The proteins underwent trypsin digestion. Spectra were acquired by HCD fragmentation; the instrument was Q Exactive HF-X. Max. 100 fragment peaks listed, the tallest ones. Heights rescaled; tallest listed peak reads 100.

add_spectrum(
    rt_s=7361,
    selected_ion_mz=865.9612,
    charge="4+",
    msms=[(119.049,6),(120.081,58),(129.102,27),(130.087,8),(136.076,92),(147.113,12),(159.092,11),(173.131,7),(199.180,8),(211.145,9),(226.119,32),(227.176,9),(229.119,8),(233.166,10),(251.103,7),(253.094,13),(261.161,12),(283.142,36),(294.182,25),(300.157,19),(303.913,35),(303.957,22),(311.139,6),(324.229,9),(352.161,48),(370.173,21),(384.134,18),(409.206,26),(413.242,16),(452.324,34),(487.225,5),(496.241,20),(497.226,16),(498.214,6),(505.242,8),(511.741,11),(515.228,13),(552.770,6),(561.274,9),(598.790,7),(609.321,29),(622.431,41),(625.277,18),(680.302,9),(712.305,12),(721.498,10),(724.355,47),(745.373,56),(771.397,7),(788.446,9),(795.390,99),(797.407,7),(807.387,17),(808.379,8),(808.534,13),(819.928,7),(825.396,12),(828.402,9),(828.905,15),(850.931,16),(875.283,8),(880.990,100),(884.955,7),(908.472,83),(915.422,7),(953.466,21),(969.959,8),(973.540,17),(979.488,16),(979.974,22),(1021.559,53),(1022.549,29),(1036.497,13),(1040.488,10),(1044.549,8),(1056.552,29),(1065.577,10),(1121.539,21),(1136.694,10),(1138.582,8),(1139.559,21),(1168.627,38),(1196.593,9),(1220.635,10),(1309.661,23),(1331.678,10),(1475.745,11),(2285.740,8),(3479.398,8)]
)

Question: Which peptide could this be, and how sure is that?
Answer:
#1 DHMIQSLQSVGLKPLIPQGSYFLIADISDFK, 99%

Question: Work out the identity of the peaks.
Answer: immonium F (120.081), y1-H2O (129.102), y1-NH3 (130.087), immonium Y (136.076), y1 (147.113), int. LI-CO (199.180), int. PL (211.145), int. PQ (226.119), int. LI (227.176), int. DI (229.119), int. FL-CO (233.166), int. SY (251.103), b2 (253.094), int. FL (261.161), int. PQG (283.142), y2 (294.182), int. IAD (300.157), int. YF (311.139), int. PLI (324.229), int. PQGS (370.173), b3 (384.134), y3 (409.206), int. LIAD (413.242), int. LKPL (452.324), y4 (496.241), b4 (497.226), b9-H2O++ (511.741), b10-H2O++ (561.274), b11++ (598.790), y5 (609.321), b5 (625.277), int. PQGSYF (680.302), b6 (712.305), y6 (724.355), y7 (795.390), b7-H2O (807.387), b7-NH3 (808.379), b7 (825.396), y15++ (850.931), b16++ (880.990), y8 (908.472), b8 (953.466), y9 (1021.559), b9 (1040.488), b29+++ (1056.552), b20++ (1065.577), b10-H2O (1121.539), b21-NH3++ (1138.582), b10 (1139.559), y10 (1168.627), b11 (1196.593), b22++ (1220.635), b12 (1309.661), y11 (1331.678), y13 (1475.745)

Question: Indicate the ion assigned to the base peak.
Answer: At m/z 880.990 the ion is b16++, which denotes the first 16 residues (DHMIQSLQSVGLKPLI), charge 2+.

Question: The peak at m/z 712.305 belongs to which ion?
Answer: Peak at m/z 712.305, assigned b6: the first 6 residues (DHMIQS), charge 1+.

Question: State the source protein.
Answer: Kynurenine--oxoglutarate transaminase 1 (Kyat1, Q8BTY1), residues 318 to 348.